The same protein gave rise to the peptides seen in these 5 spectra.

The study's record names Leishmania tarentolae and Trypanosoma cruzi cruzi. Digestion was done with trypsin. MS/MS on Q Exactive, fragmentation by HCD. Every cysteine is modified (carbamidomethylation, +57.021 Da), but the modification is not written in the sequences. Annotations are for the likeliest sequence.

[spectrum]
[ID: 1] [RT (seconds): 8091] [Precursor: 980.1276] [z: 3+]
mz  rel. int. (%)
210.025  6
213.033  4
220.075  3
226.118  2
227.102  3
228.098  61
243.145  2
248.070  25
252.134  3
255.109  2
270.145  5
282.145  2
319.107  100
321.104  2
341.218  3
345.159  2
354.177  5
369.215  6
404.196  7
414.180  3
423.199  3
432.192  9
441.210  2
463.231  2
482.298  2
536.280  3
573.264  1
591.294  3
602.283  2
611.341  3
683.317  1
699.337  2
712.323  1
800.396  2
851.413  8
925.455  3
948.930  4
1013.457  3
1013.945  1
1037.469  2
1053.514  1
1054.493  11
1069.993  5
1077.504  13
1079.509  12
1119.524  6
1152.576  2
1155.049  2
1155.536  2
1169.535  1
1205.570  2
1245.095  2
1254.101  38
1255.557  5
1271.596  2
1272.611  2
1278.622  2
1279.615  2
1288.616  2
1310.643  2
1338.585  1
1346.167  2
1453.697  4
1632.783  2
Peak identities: y5 = 712.323; y7 = 925.455; y7^2 = 463.231; y8 = 1054.493; y9 = 1169.535; y15^2 = 948.930; y16^2 = 1013.457; y17^2 = 1069.993; y18^2 = 1119.524; y19^2 = 1155.049; y20^2 = 1205.570; y21^2 = 1254.101; y22^2 = 1310.643; y23^2 = 1346.167; b2 = 248.070; b3 = 319.107; b4 = 432.192; b8 = 800.396; y6-NH3 = 851.413; y8-NH3 = 1037.469; y10-NH3 = 1338.585; y21-H2O^2 = 1245.095; b4-H2O = 414.180; b7-H2O = 683.317; a2 = 220.075; a4 = 404.196; internal PTA-H2O = 252.134; internal PTA = 270.145; internal CAL = 345.159; internal PTAV = 369.215; internal PTAVL = 482.298; internal PTAVLE = 611.341
Proposed sequence: SCALPTAVLEGQQEVWDEGRCMFVR
Probability: 99%

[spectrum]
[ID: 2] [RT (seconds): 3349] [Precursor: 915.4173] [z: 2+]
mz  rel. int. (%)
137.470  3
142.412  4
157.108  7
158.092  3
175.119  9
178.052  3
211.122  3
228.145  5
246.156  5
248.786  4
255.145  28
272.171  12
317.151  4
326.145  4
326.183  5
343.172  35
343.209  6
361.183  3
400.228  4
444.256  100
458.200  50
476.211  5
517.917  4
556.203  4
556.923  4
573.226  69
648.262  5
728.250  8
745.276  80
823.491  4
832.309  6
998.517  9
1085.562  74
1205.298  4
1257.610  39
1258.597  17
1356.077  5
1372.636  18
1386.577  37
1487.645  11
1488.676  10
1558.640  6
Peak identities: y1 = 175.119; y2 = 272.171; y3 = 343.209; y4 = 444.256; y11 = 1085.562; y13 = 1257.610; y14 = 1372.636; b2 = 228.145; b3 = 343.172; b4 = 458.200; b5 = 573.226; b7 = 745.276; b8 = 832.309; b14 = 1386.577; y1-H2O = 157.108; y1-NH3 = 158.092; y2-NH3 = 255.145; y3-NH3 = 326.183; b2-NH3 = 211.122; b3-NH3 = 326.145; b5-NH3 = 556.203; b7-NH3 = 728.250
Proposed sequence: RADDDGDSPLAASDTAPR
Probability: 99%

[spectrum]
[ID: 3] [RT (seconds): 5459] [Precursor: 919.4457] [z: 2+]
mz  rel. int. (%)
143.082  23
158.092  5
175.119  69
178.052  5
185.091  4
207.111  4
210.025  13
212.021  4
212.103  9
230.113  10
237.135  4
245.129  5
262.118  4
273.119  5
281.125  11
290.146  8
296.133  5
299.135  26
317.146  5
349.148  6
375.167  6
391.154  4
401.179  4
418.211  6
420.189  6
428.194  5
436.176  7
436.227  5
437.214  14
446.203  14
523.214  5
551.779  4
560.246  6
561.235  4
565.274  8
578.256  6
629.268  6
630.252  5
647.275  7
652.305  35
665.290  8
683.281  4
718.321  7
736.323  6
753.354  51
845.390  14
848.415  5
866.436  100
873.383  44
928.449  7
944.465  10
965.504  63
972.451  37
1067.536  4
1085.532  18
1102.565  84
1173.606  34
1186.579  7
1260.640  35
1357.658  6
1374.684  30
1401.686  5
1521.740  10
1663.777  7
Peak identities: y1 = 175.119; y2 = 290.146; y3 = 437.214; y4 = 565.274; y5 = 652.305; y6 = 753.354; y7 = 866.436; y8 = 965.504; y9 = 1102.565; y9^2 = 551.779; y10 = 1173.606; y11 = 1260.640; y12 = 1374.684; y13 = 1521.740; y15^2 = 848.415; b2 = 143.082; b3 = 230.113; b4 = 317.146; b6 = 578.256; b7 = 665.290; b8 = 736.323; b9 = 873.383; b10 = 972.451; b11 = 1085.532; b12 = 1186.579; b14 = 1401.686; b16 = 1663.777; y1-NH3 = 158.092; y2-NH3 = 273.119; y3-NH3 = 420.189; y12-NH3 = 1357.658; b3-H2O = 212.103; b4-H2O = 299.135; b5-H2O = 446.203; b6-H2O = 560.246; b6-NH3 = 561.235; b7-H2O = 647.275; b8-H2O = 718.321; b9-H2O^2 = 428.194; b11-H2O = 1067.536; a9 = 845.390; a10 = 944.465; internal HV = 237.135; internal FN = 262.118; internal SAH = 296.133; internal SFN = 349.148
Proposed sequence: AASSFNSAHVLTSQFDR
Probability: 99%

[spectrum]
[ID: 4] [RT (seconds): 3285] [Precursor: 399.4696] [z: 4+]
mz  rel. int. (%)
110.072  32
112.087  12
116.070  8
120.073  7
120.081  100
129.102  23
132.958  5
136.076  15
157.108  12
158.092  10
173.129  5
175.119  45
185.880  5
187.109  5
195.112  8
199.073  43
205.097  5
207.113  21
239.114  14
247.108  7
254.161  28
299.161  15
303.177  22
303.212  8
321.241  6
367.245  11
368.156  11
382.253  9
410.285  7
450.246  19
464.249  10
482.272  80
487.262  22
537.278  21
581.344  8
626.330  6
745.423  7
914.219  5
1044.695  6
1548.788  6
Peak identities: y1 = 175.119; y2 = 303.177; y4 = 487.262; y7^2 = 464.249; b2 = 254.161; b3 = 367.245; b4 = 482.272; b5 = 581.344; y1-H2O = 157.108; y1-NH3 = 158.092; internal VS = 187.109; Imm-H = 110.072; Imm-R-NH3 = 112.087; Imm-F = 120.081
Proposed sequence: RPIDVSFHRPSQR
Probability: 99%

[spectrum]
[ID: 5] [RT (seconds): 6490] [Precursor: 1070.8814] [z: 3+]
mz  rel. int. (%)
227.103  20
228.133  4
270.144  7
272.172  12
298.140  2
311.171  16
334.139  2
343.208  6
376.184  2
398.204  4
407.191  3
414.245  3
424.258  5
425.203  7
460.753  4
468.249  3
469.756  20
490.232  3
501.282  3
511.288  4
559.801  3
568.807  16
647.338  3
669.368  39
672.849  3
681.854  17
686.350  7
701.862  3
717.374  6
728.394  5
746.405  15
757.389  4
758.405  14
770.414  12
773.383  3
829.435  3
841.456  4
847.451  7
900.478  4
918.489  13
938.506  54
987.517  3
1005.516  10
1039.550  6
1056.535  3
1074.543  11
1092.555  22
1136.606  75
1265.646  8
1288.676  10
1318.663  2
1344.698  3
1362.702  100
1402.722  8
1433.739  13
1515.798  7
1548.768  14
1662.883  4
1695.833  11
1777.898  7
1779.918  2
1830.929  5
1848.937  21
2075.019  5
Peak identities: y2 = 272.172; y3 = 343.208; y4 = 414.245; y5 = 501.282; y7 = 669.368; y8 = 770.414; y9 = 841.456; y10 = 938.506; y10^2 = 469.756; y11 = 1039.550; y12 = 1136.606; y12^2 = 568.807; y13 = 1265.646; y14 = 1362.702; y14^2 = 681.854; y15 = 1433.739; y15^2 = 717.374; y16 = 1548.768; y17 = 1695.833; b6 = 647.338; b7 = 746.405; b8 = 847.451; b9 = 918.489; b10 = 1005.516; b11 = 1092.555; b13 = 1288.676; b14 = 1402.722; b14^2 = 701.862; b15 = 1515.798; b15^2 = 758.405; b16 = 1662.883; b17 = 1777.898; b18 = 1848.937; b20 = 2075.019; y10-H2O^2 = 460.753; y12-H2O^2 = 559.801; y14-H2O = 1344.698; y14-H2O^2 = 672.849; b7-H2O = 728.394; b8-H2O = 829.435; b9-H2O = 900.478; b10-H2O = 987.517; b11-H2O = 1074.543; b18-H2O = 1830.929; internal PE = 227.103; internal NI = 228.133; internal TPA = 270.144; internal APE = 298.140; internal PVN = 311.171; internal FDA = 334.139; internal IFD = 376.184; internal SPVN = 398.204; internal PVNI = 424.258; internal PEPT = 425.203; internal NIFD = 490.232; internal PVNIFD = 686.350
Proposed sequence: KTQTSTVTASSPVNIFDAPEPTPATPASAAPR
Probability: 99%

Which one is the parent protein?
Uncharacterized protein (LtaPh_1310700, A0A640KGW1, Leishmania tarentolae).

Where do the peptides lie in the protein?
RADDDGDSPLAASDTAPR (262-279), SCALPTAVLEGQQEVWDEGRCMFVR (405-429), RPIDVSFHRPSQR (473-485), KTQTSTVTASSPVNIFDAPEPTPATPASAAPR (494-525), AASSFNSAHVLTSQFDR (526-542).

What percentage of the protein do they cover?
They cover 17% of the protein, 105 of its 616 residues.